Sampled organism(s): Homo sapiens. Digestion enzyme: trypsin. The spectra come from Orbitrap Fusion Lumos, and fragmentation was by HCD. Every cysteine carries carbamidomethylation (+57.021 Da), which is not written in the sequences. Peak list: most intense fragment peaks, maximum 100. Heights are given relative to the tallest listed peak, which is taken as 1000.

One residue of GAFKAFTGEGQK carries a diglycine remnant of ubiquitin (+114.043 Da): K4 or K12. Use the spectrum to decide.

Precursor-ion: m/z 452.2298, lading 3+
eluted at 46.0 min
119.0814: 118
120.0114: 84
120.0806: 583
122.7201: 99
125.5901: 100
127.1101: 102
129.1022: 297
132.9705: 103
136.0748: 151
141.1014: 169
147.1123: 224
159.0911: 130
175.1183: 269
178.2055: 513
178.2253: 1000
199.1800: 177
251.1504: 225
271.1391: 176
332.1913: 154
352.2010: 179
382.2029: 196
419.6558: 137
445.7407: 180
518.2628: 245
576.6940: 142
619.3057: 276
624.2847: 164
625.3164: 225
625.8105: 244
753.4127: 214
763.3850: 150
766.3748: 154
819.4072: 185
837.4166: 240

The modification is located at K4, i.e. GAFK[+114.0429]AFTGEGQK. Ion(s) b4 at 518.2628, y6 at 619.3057 and b7 at 837.4166: match for K4, no match for K12.

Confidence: 0.99
Peak annotations: imm. F at 120.0806, y1-H2O at 129.1022, y6 at 619.3057, b4 at 518.2628, b7 at 837.4166, y1 at 147.1123, b7-H2O at 819.4072, y3 at 332.1913, y7 at 766.3748